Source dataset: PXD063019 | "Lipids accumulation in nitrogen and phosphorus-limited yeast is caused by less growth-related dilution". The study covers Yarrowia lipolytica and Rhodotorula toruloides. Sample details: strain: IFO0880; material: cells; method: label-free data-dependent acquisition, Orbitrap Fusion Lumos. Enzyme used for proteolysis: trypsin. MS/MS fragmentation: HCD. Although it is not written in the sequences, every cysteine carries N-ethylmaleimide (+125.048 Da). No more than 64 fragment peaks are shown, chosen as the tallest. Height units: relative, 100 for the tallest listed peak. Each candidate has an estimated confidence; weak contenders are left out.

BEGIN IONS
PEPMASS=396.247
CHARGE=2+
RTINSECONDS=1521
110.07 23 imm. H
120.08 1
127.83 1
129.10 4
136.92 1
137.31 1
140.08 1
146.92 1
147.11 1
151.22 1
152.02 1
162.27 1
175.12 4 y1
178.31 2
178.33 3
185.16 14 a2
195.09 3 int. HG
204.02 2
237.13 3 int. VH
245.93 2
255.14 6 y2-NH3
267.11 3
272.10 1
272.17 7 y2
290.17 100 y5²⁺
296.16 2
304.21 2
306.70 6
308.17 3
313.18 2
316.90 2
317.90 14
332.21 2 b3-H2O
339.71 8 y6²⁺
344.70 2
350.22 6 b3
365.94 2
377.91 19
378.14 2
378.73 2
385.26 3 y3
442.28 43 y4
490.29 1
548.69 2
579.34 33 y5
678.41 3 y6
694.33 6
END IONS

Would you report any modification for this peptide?
No, there is none to report.

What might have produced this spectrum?
LVHGLPR (99%)

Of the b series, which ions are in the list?
b3.